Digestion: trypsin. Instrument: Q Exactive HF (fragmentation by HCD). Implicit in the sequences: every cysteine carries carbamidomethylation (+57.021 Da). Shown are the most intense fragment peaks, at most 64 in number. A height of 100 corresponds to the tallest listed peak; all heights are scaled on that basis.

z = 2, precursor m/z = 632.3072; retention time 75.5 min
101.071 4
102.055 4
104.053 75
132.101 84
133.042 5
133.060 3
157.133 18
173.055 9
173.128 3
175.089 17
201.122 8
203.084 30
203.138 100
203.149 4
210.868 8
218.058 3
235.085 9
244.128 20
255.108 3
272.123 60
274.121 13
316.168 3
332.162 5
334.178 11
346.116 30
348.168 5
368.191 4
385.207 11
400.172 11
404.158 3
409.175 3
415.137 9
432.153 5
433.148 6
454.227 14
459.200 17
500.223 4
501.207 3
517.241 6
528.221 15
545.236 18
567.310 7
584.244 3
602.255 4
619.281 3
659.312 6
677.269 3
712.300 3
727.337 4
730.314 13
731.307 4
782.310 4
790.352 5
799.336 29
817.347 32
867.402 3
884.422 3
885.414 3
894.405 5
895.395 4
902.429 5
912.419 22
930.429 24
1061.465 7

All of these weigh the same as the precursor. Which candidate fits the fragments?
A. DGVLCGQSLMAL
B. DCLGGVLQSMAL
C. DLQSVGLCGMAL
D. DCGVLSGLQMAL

The answer is A. Number of matched b and y ions: 12 for A, 6 for B, 5 for C and 7 for D.

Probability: 99%
Peak identities:
101.071,immonium Q
104.053,immonium M
132.101,y1
133.042,immonium C(cam)
173.055,b2
173.128,SL-CO internal
175.089,MA-CO internal
201.122,SL internal
203.084,MA internal
203.138,y2
218.058,CG internal
244.128,a3
272.123,b3
274.121,LC internal
316.168,y3-H2O
332.162,SLM internal
334.178,y3
346.116,CGQ internal
385.207,b4
433.148,CGQS internal
459.200,LCGQ internal
517.241,a5
545.236,b5
584.244,b6-H2O
602.255,b6
712.300,b7-H2O
730.314,b7
799.336,b8-H2O
817.347,b8
902.429,a9
912.419,b9-H2O
930.429,b9
1061.465,b10